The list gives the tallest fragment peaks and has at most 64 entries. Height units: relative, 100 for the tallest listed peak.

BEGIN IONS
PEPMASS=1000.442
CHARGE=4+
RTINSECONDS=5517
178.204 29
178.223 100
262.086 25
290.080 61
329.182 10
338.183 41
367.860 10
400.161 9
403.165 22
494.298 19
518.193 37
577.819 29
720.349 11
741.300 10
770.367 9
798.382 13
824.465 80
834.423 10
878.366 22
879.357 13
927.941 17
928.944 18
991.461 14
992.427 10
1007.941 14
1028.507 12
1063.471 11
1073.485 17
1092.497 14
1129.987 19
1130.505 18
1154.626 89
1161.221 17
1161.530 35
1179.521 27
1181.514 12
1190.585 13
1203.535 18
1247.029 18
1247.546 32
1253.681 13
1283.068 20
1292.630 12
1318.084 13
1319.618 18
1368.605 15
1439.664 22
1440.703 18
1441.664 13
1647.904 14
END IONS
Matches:
* C(+57.02)EIDPMFQK(+114.04)TAASFDEC(+57.02)STAGVFLSTLHC(+57.02)QDYR - very strong
Mods: carbamidomethylation on C1, a diglycine remnant of ubiquitin on K9, carbamidomethylation on C17 and carbamidomethylation on C29 | Formula: C170H256N46O58S4 | Calculated mass: 3997.7379 Da | Backbone bonds with an ion: 19 of 32 | Source protein: Condensin complex subunit 2 (NCAPH, Q15003) | Position in protein: 239-271 | Precursor neutral mass: 3997.739 Da | Order taken from the database: C1-E2, P5-K9, D15-E16, S18-A20, G21-V22, C29-D31, Y32-R33
Labelled peaks: y2 (338.183); y5 (741.300); y6 (878.366); y7 (991.461); y8 (1092.497); y9 (1179.521); y10 (1292.630); y11 (1439.664); y11++ (720.349); y13++ (798.382); y16++ (927.941); y17++ (1007.941); y19++ (1129.987); y20++ (1203.535); y21++ (1247.029); y23++ (1318.084); y24++ (1368.605); b2 (290.080); b3 (403.165); b4 (518.193); y9-H2O (1161.530); y18-H2O++ (1063.471); a2 (262.086); internal-TAGV (329.182)

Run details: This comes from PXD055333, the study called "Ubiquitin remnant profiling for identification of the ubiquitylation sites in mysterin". Species of origin: Homo sapiens. Recorded for this sample: strain: HEK293T; material: cells; genotype: mysterin RING finger mutant (H4014N) overexpression; extract: K-ε-GG ubiquitin remnant peptide enrichment. The protein sample was treated with trypsin for digestion. MS instrument: Orbitrap Fusion Lumos | fragmentation: HCD.